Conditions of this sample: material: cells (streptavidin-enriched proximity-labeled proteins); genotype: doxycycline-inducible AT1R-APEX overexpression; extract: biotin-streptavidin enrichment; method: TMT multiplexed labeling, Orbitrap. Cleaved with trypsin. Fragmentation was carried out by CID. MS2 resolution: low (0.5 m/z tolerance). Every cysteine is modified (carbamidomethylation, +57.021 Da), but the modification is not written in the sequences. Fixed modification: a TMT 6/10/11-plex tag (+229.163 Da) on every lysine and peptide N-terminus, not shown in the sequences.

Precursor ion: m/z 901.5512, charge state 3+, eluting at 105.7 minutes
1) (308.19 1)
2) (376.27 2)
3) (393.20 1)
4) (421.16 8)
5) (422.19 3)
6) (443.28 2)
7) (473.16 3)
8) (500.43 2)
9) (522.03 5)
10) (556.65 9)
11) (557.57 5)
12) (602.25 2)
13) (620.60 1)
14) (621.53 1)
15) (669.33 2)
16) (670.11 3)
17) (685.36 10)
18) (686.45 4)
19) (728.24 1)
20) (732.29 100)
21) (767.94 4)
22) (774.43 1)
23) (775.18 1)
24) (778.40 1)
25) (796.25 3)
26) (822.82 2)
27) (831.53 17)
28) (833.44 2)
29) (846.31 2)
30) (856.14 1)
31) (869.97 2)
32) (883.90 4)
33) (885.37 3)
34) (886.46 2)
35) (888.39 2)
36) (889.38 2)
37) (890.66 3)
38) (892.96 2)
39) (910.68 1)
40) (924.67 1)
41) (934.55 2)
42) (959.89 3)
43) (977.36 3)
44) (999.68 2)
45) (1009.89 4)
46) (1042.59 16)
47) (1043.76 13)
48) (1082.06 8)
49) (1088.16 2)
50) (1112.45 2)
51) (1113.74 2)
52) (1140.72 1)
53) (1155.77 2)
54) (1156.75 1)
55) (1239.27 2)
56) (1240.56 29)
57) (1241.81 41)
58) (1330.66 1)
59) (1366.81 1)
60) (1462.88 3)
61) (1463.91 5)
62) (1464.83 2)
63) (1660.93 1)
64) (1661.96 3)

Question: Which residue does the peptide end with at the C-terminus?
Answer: The residue is lysine (K).

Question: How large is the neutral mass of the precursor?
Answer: Computed: 2701.632 Da. Method: (m/z − 1.00728) × 3.

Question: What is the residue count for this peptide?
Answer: A total of 20 residues.

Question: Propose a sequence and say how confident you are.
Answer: NVLNSQNLQPPIIPLFPVIK (almost certain, 99%)

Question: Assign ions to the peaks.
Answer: 376.27 is y1 | 685.36 is y4 | 473.16 is y6 2+ | 1042.59 is y7 | 522.03 is y7 2+ | 1462.88 is y11 | 732.29 is y11 2+ | 796.25 is y12 2+ | 885.37 is b6 | 1112.45 is b8 | 556.65 is b8 2+ | 1240.56 is b9 | 669.33 is b10 2+ | 686.45 is y4 isotope | 886.46 is b6 isotope